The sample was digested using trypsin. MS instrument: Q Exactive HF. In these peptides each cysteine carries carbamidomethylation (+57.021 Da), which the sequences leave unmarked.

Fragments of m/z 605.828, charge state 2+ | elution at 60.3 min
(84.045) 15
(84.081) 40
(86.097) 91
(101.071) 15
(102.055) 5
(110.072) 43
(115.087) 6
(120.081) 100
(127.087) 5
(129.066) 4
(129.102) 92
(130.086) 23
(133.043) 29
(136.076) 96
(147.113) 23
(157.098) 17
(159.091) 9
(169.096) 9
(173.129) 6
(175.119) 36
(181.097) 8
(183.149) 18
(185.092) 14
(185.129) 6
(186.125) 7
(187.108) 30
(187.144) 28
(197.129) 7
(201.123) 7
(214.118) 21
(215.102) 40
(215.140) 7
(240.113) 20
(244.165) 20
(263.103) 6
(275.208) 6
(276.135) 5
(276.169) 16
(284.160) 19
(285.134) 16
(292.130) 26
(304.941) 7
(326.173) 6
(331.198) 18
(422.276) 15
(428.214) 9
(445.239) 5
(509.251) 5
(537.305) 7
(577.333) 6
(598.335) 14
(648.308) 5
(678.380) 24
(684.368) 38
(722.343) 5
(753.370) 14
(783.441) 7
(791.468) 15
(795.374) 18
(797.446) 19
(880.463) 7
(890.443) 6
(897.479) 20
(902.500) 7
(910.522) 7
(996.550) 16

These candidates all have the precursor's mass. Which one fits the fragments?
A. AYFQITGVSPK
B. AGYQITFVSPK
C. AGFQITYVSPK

Pick B, AGYQITFVSPK. Tally of matched b and y ions: 4 for A, 9 for B and 6 for C.

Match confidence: 99%
Marked peaks: imm(Q-NH3) (84.045), imm(K-NH3) (84.081), imm(L/I) (86.097), a(2) (101.071), imm(F) (120.081), b(2) (129.066), y(1)-H2O (129.102), y(1)-NH3 (130.086), imm(Y) (136.076), y(1) (147.113), y(2) (244.165), int(VSP) (284.160), b(3) (292.130), y(3) (331.198), y(5) (577.333), y(6) (678.380), y(7) (791.468), b(8) (880.463), y(8)-NH3 (902.500)